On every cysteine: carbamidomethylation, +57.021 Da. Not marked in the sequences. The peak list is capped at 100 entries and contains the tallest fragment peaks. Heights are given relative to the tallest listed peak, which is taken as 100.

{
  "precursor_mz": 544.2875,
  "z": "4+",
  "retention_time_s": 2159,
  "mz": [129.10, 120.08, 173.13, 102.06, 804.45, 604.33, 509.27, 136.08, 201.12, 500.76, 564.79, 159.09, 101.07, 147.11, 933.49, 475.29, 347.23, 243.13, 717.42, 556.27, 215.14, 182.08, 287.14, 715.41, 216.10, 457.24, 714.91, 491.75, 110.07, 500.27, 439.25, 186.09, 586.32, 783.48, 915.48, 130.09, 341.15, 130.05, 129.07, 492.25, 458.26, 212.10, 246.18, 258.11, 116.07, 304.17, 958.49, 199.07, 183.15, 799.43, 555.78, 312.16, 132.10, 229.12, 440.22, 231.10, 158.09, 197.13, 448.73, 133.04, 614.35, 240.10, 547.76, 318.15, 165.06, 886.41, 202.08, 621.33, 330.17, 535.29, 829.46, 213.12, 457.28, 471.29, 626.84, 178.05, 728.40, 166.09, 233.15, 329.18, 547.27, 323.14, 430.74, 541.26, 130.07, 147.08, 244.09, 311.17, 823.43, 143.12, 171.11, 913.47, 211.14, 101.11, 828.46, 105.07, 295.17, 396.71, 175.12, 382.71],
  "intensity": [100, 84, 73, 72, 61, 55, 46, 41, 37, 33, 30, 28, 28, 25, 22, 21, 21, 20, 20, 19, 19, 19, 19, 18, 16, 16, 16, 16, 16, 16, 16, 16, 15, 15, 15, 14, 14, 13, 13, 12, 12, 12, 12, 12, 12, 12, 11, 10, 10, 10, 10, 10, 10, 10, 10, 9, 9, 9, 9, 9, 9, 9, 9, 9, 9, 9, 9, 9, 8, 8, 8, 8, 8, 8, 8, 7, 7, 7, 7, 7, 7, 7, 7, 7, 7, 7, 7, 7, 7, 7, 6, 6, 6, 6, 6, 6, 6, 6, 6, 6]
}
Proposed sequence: KKDLENANSQLESLEQTVK (near certain)
PTMs: none; Chemical formula: C91H156N26O35; Measured neutral mass: 2173.121 Da; Order not shown by the fragments: D3-E5
Peak annotations: 129.10 [b2++]; 102.06 [immonium E]; 804.45 [y7+]; 604.33 [y5+]; 500.76 [b9++]; 564.79 [b10++]; 101.07 [immonium Q]; 147.11 [y1+]; 933.49 [y8+]; 475.29 [y4+]; 347.23 [y3+]; 717.42 [y6+]; 556.27 [b10-NH3++]; 457.24 [b8++]; 491.75 [b9-H2O++]; 586.32 [y5-H2O+]; 915.48 [y8-H2O+]; 130.09 [y1-NH3+]; 492.25 [b9-NH3++]; 458.26 [y4-NH3+]; 246.18 [y2+]; 799.43 [b7+]; 555.78 [b10-H2O++]; 312.16 [int LES-H2O]; 448.73 [b8-NH3++]; 614.35 [b5+]; 621.33 [b11++]; 330.17 [int LES]; 457.28 [y4-H2O+]; 728.40 [b6+]; 329.18 [int SQL]; 311.17 [int SQL-H2O]; 913.47 [b8+]; 101.11 [a1+]

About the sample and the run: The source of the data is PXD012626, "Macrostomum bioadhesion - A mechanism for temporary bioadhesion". The sample was taken from Macrostomum lignano. The digestion used Lys-N. Mass spectrometer Q Exactive, fragmentation HCD.